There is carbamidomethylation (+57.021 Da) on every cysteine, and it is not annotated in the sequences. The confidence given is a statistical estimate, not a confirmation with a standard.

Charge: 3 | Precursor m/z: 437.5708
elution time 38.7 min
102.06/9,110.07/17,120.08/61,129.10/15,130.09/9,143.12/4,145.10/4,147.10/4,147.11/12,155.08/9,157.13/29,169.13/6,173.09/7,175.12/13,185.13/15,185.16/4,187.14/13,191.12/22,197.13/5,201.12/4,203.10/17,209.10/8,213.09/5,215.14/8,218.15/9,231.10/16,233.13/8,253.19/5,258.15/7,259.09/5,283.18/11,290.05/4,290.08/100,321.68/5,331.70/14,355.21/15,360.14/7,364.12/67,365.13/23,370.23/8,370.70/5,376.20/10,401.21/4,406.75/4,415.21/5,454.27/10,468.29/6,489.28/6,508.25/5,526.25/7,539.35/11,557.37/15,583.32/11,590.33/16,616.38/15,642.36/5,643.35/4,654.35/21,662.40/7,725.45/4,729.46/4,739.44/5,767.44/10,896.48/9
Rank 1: LATEELAEVHAK, 0.99
Monoisotopic mass: 1309.6878 Da | Mass error: +2.1 ppm | Explained intensity: 27% | Protein match: Uncharacterized protein (CHLRE_08g364000v5, A0A2K3DGQ3) | Location: 387-398 | Species: Chlamydomonas reinhardtii | Precursor neutral mass: 1309.691 Da | Order not shown by the fragments: L1-A2, T3-E4
Peak identities:
102.06/9 (imm. E),110.07/17 (imm. H),120.08/61 (none),129.10/15 (y1-18),130.09/9 (y1-17),143.12/4 (none),145.10/4 (none),147.10/4 (none),147.11/12 (y1),155.08/9 (none),157.13/29 (a2),169.13/6 (none),173.09/7 (none),175.12/13 (none),185.13/15 (b2),185.16/4 (none),187.14/13 (none),191.12/22 (none),197.13/5 (none),201.12/4 (y2-17),203.10/17 (none),209.10/8 (none),213.09/5 (none),215.14/8 (none),218.15/9 (y2),231.10/16 (none),233.13/8 (none),253.19/5 (none),258.15/7 (none),259.09/5 (none),283.18/11 (none),290.05/4 (none),290.08/100 (none),321.68/5 (none),331.70/14 (none),355.21/15 (y3),360.14/7 (int(TEE)),364.12/67 (none),365.13/23 (none),370.23/8 (none),370.70/5 (none),376.20/10 (y10(3+)),401.21/4 (none),406.75/4 (none),415.21/5 (none),454.27/10 (y4),468.29/6 (none),489.28/6 (none),508.25/5 (none),526.25/7 (b5-18),539.35/11 (none),557.37/15 (none),583.32/11 (y5),590.33/16 (none),616.38/15 (none),642.36/5 (none),643.35/4 (none),654.35/21 (y6),662.40/7 (none),725.45/4 (none),729.46/4 (none),739.44/5 (none),767.44/10 (y7),896.48/9 (y8)

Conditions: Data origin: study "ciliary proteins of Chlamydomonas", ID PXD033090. Species of origin: Chlamydomonas reinhardtii. The study asks how different transition zone proteins control the protein composition of cilia in Chlamydomonas reinhardtii. Cilia were isolated from wild type and three transition zone mutants (tctn1, cep290, nphp4) and profiled by label-free proteomics. Protease for the digest: trypsin. Spectra were acquired by HCD fragmentation; the instrument was Q Exactive HF.